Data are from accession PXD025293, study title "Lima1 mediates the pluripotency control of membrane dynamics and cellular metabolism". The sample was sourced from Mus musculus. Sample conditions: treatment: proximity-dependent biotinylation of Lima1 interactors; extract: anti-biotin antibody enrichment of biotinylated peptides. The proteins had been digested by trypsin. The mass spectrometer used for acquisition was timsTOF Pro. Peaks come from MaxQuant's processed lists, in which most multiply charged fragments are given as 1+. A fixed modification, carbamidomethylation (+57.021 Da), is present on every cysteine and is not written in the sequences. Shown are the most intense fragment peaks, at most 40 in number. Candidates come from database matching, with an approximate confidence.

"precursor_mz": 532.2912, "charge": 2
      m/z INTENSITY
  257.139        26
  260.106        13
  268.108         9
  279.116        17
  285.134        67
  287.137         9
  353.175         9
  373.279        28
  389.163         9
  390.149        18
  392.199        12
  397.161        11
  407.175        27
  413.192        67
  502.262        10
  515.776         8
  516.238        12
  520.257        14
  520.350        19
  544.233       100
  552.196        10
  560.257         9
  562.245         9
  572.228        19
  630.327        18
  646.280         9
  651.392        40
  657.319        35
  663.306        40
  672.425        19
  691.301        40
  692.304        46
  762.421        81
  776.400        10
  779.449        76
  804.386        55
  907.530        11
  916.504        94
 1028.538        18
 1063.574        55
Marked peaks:
a2	257.139
internal QM	260.106
internal MF	279.116
b2	285.134
y3	373.279
internal MFL	392.199
internal QMF	407.175
b3	413.192
a4	516.238
internal QMFL	520.257
y4	520.350
b4	544.233
y5	651.392
a5	663.306
b5	691.301
y6-NH3	762.421
y6	779.449
b6	804.386
y7	916.504
precursor	1063.574
Match: FHQMFLLK
Conf.: 99%
Close rivals: nothing close
Mods: none | Calculated monoisotopic mass: 1062.5685 Da | Mass error: -0.6 ppm | Explained intensity: 75% | Cleavages seen: 6 of 7 | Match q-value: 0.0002 | Precursor neutral mass: 1062.568 Da | Cleavage: one end was not made by the enzyme